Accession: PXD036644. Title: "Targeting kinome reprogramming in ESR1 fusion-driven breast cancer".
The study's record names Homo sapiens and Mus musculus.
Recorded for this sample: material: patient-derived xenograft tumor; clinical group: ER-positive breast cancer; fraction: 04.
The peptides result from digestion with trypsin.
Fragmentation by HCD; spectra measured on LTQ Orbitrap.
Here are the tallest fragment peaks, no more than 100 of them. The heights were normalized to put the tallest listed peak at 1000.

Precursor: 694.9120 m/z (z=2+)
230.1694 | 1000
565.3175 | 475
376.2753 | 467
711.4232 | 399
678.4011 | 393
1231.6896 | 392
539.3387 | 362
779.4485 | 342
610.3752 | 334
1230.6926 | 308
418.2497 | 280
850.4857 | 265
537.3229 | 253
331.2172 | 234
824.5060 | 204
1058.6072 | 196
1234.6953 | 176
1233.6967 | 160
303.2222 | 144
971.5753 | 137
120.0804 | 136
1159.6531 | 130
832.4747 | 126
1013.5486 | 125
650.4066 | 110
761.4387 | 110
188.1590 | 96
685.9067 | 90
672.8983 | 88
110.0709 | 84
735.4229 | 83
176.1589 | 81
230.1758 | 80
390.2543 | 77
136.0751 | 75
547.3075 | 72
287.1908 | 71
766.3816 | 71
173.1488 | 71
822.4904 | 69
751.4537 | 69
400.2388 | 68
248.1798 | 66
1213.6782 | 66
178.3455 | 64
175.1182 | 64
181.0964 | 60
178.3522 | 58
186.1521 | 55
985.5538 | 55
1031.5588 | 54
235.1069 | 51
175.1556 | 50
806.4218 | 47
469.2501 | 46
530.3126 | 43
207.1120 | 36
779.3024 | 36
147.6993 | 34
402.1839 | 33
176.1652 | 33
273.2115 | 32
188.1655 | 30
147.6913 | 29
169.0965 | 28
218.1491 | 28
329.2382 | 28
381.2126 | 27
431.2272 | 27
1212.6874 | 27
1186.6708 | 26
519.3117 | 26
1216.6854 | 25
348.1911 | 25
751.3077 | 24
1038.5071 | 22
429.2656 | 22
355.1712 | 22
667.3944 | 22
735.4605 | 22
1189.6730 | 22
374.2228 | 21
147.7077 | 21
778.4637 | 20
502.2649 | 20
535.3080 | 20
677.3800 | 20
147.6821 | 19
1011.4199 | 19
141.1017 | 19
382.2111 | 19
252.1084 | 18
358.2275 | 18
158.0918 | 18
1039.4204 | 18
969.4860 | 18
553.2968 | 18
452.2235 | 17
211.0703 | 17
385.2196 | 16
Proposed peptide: [TMT6plex]-TSFLTAYK[TMT6plex]
Confidence: 0.99
Modified residues: a TMT 6/10/11-plex tag on the N-terminus and a TMT 6/10/11-plex tag on K8 | Molecular formula: C60[13C]8H107N11[15N]2O17 | Explained intensity: 66% | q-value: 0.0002 | Source protein: Dedicator of cytokinesis protein 2 (Dock2, Q8C3J5) | Location: 1466-1473 | Measured neutral mass: 1387.809 Da
Fragment matches:
mz,ion
120.0804,Imm-F
136.0751,Imm-Y
207.1120,internal SF-CO
230.1694,tag ion
235.1069,internal SF
303.2222,a1
331.2172,b1
348.1911,internal SFL
376.2753,y1
390.2543,a2
400.2388,b2-H2O
418.2497,b2
537.3229,a3
539.3387,y2
547.3075,b3-H2O
565.3175,b3
610.3752,y3
650.4066,a4
678.4011,b4
685.9067,parent-H2O++
711.4232,y4
751.4537,a5
761.4387,b5-H2O
779.4485,b5
822.4904,a6
824.5060,y5
832.4747,b6-H2O
850.4857,b6
971.5753,y6
985.5538,a7
1013.5486,b7
1058.6072,y7